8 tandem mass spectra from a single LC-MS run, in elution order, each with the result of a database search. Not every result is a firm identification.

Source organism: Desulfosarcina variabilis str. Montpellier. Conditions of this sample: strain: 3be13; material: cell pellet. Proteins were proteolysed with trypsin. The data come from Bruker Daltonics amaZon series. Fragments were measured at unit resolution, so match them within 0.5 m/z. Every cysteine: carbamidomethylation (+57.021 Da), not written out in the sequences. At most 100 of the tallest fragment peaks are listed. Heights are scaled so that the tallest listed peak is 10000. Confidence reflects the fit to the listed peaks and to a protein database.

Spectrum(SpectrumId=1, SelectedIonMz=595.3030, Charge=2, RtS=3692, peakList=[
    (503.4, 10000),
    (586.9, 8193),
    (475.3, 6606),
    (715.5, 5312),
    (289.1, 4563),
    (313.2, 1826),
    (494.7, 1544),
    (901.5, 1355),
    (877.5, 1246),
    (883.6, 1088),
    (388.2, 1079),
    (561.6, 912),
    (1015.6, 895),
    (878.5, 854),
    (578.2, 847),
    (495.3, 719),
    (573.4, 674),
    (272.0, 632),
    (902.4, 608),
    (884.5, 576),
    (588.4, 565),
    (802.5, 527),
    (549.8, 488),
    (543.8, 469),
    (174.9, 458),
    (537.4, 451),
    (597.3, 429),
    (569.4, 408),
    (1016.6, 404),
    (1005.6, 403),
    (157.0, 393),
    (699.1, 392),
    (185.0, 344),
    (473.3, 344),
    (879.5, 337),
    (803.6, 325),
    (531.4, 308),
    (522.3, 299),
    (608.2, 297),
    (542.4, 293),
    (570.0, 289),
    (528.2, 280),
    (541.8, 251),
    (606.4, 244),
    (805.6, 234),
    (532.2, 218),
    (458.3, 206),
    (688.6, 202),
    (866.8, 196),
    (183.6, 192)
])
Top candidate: AIQCLESVNR
ID confidence: high
Molecular formula: C48H84N16O17S | Monoisotopic mass: 1188.5921 Da | Error: -0.6 ppm | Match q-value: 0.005 | Stretches of unproven order: A1-I2, L5-E6
Peak annotations:
503.4,y8^2+
475.3,y4
715.5,b6
289.1,y2
313.2,b3
494.7,y8-H2O^2+
901.5,b8
877.5,y7
883.6,b8-H2O
388.2,y3
1015.6,b9
878.5,y7 isotope
902.4,b8 isotope
802.5,b7
569.4,b5-NH3
1016.6,b9 isotope
1005.6,y8
185.0,b2
473.3,b4
803.6,b7 isotope
458.3,y4-NH3

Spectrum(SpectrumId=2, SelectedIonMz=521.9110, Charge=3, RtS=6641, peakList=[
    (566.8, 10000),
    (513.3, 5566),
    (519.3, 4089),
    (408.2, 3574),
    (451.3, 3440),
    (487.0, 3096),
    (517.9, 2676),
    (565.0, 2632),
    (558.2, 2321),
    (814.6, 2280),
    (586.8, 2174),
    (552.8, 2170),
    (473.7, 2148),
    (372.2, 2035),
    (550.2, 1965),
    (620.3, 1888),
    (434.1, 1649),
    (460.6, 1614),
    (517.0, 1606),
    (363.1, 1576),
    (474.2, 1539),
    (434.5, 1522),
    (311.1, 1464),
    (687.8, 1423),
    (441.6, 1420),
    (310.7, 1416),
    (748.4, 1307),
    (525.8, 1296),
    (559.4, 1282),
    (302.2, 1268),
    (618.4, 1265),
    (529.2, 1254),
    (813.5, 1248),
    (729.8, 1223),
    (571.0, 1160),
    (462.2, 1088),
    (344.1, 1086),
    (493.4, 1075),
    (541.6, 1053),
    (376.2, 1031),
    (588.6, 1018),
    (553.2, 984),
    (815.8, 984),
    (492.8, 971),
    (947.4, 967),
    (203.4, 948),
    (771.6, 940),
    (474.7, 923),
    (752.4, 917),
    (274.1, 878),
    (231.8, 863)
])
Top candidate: no peptide assigned

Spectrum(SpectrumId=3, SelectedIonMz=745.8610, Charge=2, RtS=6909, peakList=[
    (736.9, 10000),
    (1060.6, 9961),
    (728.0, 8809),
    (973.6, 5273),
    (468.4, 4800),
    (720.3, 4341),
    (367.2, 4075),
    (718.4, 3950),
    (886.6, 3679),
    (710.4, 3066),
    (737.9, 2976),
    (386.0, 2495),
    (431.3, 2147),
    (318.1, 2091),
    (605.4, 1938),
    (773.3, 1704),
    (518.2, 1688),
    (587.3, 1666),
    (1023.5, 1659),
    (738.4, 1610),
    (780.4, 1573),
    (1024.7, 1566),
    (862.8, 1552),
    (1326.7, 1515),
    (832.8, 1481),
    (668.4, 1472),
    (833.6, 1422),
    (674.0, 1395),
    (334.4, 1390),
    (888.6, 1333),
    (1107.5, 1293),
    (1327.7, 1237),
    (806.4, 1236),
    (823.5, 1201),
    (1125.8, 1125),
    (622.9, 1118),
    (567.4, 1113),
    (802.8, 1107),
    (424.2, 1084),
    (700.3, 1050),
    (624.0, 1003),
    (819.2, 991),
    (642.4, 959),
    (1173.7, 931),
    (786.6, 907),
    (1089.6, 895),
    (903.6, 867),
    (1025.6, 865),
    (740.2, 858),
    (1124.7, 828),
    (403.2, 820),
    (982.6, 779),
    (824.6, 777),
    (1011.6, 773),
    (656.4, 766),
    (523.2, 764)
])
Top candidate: MDALSSMSTVTGYK
ID confidence: very high
Molecular formula: C62H103N15O23S2 | Monoisotopic mass: 1489.6793 Da | Error: +18.9 ppm | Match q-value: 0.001 | Stretches of unproven order: M1-D2, M7-S8, G12-K14
Peak annotations:
736.9,p-H2O^2+
1060.6,y10
973.6,y9
468.4,y4
367.2,y3
718.4,b7-H2O
886.6,y8
431.3,b4
318.1,b3
605.4,b6
518.2,b5
587.3,b6-H2O
1023.5,b10
738.4,y7-NH3
1326.7,b13-H2O
668.4,y6
1327.7,b13-H2O isotope
823.5,b8
622.9,y12^2+
567.4,y5
1173.7,y11
1124.7,b11
403.2,a4
824.6,b8 isotope

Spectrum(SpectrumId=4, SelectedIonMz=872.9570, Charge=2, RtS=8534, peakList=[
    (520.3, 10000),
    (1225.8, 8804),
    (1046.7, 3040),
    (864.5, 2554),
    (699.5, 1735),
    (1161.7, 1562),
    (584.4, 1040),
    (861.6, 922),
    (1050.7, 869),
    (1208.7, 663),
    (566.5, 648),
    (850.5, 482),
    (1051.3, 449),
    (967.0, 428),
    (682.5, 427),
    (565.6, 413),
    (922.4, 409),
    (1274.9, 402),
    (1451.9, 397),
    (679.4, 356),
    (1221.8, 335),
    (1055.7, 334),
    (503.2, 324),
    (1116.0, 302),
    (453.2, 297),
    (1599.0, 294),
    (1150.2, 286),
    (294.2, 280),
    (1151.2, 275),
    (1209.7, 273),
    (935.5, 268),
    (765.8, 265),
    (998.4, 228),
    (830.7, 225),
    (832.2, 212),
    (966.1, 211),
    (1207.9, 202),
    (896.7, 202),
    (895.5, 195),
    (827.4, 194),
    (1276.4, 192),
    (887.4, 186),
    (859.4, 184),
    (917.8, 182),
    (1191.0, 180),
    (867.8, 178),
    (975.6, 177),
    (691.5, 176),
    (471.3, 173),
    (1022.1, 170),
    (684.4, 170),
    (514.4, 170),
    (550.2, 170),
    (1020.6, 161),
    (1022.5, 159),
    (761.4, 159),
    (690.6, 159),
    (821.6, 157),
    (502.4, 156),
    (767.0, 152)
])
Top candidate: LTNAALDPVCGIPEFK
ID confidence: very high
Molecular formula: C78H125N19O24S | Monoisotopic mass: 1743.8866 Da | Error: +7.4 ppm | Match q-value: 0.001 | Stretches of unproven order: L1-A5, P8-V9, G11-I12, P13-E14
Peak annotations:
520.3,y4
1225.8,b12
1046.7,y9
699.5,b7
1161.7,y10
584.4,b6
1208.7,b12-NH3
566.5,b6-H2O
850.5,y7
682.5,b7-NH3
1274.9,y11
1451.9,b14
1055.7,b10
1599.0,b15
1209.7,b12-NH3 isotope
1207.9,b12-H2O
690.6,y6

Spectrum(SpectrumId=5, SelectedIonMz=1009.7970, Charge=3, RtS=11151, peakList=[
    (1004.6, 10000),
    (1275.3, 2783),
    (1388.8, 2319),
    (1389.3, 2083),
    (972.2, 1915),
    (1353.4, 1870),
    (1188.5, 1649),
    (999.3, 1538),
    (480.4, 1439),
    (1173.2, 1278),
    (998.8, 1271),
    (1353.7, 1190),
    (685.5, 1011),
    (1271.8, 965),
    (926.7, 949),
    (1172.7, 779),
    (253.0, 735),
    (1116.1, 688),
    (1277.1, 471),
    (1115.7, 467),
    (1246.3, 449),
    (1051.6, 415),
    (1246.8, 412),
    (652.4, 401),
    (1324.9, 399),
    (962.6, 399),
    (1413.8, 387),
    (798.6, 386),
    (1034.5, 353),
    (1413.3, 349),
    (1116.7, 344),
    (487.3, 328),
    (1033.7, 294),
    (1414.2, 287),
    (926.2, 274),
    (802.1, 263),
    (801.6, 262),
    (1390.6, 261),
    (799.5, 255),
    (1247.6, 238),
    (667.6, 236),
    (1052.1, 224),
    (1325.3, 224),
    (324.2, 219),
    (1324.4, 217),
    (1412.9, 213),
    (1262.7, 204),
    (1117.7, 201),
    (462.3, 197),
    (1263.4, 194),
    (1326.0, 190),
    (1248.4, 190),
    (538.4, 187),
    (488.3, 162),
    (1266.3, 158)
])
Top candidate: DHAGVGDFYGMFEAQTIFDKIPTPEGGK
ID confidence: very high
Molecular formula: C137H199N33O43S | Monoisotopic mass: 3026.4120 Da | Error: -14.1 ppm | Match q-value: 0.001 | Stretches of unproven order: D1-H2, F8-Y9, G10-E13, A14-D19, P22-T23, P24-G26, G27-K28
Peak annotations:
1188.5,y21^2+ or y11
480.4,b5
685.5,y7
926.7,y9
253.0,b2
1246.3,y22^2+
1051.6,b19^2+
652.4,b7
962.6,b9
798.6,y8
487.3,y5
1033.7,y19^2+
801.6,y15^2+
324.2,b3
1324.4,y24^2+
1412.9,b26^2+

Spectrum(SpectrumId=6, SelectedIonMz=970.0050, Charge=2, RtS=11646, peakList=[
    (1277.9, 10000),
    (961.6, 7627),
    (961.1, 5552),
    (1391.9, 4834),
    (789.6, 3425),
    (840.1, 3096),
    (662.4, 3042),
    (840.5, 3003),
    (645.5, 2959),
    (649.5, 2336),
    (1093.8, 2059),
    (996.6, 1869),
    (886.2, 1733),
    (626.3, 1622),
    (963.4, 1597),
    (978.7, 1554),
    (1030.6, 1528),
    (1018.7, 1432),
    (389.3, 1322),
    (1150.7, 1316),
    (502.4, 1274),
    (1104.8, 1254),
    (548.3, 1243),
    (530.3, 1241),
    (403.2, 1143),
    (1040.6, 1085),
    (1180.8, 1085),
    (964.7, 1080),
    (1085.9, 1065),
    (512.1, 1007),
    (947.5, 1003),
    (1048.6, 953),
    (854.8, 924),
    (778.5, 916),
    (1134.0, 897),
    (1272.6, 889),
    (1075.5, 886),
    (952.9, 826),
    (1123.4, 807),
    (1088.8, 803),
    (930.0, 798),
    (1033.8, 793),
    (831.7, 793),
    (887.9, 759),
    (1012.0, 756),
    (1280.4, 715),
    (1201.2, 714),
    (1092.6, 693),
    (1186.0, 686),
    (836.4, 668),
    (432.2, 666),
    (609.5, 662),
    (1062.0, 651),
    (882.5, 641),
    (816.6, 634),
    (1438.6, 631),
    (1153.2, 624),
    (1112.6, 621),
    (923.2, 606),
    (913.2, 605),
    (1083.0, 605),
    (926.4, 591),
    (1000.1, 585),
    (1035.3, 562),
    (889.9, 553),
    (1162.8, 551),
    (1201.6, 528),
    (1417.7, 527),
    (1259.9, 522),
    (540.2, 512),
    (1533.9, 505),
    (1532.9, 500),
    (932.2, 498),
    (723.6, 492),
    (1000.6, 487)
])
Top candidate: LFSSLNPSDSLEFLLEK
ID confidence: very high
Molecular formula: C89H139N19O29 | Monoisotopic mass: 1937.9986 Da | Error: -1.6 ppm | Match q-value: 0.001 | Stretches of unproven order: L1-F2, S3-L5, L15-K17
Peak annotations:
1277.9,y11
961.1,p-H2O^2+
1391.9,y12
840.1,y15^2+
662.4,b6
645.5,b6-NH3
649.5,y5
1093.8,y9
978.7,y8
1030.6,b10-H2O
389.3,y3
502.4,y4
548.3,b5
530.3,b5-H2O
1180.8,y10
1048.6,b10
778.5,y6
1272.6,b12-H2O
1162.8,y10-H2O
1532.9,b14-H2O

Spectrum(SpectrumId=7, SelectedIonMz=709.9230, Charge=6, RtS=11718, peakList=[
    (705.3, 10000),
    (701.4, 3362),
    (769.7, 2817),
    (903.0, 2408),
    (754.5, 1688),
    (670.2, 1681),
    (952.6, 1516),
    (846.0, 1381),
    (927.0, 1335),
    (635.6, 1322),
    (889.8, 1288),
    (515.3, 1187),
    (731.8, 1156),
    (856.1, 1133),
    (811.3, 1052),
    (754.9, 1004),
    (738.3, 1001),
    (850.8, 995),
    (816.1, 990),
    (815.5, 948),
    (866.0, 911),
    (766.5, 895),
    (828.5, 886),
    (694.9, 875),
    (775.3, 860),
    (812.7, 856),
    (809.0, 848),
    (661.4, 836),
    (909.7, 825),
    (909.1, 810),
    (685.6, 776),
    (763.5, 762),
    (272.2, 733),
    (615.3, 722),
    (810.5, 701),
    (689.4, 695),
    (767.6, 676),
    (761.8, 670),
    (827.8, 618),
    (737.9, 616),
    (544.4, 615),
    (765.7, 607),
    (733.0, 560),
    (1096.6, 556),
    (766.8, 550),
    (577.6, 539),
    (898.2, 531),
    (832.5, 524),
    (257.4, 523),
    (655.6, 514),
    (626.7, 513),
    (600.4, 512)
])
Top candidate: no confident match

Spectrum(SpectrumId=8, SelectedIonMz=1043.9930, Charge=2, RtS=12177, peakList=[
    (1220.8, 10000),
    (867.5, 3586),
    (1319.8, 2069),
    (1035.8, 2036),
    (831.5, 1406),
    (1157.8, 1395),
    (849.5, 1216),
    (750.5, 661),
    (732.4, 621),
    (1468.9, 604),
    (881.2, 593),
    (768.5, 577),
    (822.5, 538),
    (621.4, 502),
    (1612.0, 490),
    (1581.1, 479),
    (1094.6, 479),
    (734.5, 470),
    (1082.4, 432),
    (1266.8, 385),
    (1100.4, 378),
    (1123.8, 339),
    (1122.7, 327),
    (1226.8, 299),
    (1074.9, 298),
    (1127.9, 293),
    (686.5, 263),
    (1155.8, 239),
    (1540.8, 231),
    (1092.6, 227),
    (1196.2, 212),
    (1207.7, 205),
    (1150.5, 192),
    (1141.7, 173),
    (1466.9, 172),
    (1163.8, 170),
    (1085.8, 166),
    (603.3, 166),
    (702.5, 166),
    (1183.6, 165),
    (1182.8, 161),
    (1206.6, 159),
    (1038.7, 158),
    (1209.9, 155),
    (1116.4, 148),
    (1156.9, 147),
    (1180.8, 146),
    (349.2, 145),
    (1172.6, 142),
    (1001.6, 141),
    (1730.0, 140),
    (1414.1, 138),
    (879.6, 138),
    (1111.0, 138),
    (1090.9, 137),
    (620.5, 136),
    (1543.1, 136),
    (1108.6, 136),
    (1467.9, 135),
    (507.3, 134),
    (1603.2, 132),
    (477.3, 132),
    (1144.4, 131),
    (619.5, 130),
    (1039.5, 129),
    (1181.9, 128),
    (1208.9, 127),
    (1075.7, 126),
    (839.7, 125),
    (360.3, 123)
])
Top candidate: FSSGELFVPEMLMAAQAMK
ID confidence: high
Molecular formula: C93H147N21O27S3 | Monoisotopic mass: 2085.9937 Da | Error: -10.7 ppm | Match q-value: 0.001 | Stretches of unproven order: F1-L6, E10-M13, A14-K19
Peak annotations:
1220.8,y11
867.5,b8
1319.8,y12
849.5,b8-H2O
732.4,y7-H2O
1468.9,b13
768.5,b7
621.4,b6
1123.8,y10
1207.7,b11-NH3
619.5,y6
1208.9,b11-NH3 isotope